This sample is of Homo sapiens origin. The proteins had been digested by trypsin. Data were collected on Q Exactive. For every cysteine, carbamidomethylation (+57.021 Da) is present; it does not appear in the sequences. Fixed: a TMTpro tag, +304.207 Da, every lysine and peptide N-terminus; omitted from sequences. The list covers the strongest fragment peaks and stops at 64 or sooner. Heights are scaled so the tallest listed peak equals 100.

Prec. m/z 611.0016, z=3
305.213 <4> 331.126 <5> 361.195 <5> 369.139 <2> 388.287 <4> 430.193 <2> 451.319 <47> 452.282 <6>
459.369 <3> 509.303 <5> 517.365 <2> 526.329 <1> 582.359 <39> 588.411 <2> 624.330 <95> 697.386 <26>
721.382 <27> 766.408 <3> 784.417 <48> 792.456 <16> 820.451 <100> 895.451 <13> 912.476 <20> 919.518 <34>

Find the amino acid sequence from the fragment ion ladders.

The precursor ion at m/z 611.0016 carries charge 3+, so its neutral mass is 1829.983 Da.

y ions, from the C-terminus, starting at water plus a proton (19.018):
y1 451.319: +432.301 = K(+304.21)
y2 582.359: +131.040 = M
y3 697.386: +115.027 = D
y4 784.417: +87.031 = S
y5 912.476: +128.059 = Q
Between the last y ion and the whole peptide (MH+): 918.51 = an unassigned stretch

b series, read from the N-terminus, starting from a proton (1.007):
b1 452.282: +451.275 = F with the terminal +304.21
b2 509.303: +57.021 = G
b3 624.330: +115.027 = D
b4 721.382: +97.052 = P
b5 820.451: +99.069 = V
b6 919.518: +99.067 = V

Calculated mass 1829.984 Da; matched peptide FGDPVVQSDMK.

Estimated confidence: 0.99
Assigned peaks:
ion	m/z
intact tag	305.213
int QSD	331.126
int VQSD	430.193
y_1	451.319
b_1	452.282
b_2	509.303
y_2	582.359
b_3	624.330
y_3	697.386
b_4	721.382
y_4-H2O	766.408
y_4	784.417
a_5	792.456
b_5	820.451
y_5-NH3	895.451
y_5	912.476
b_6	919.518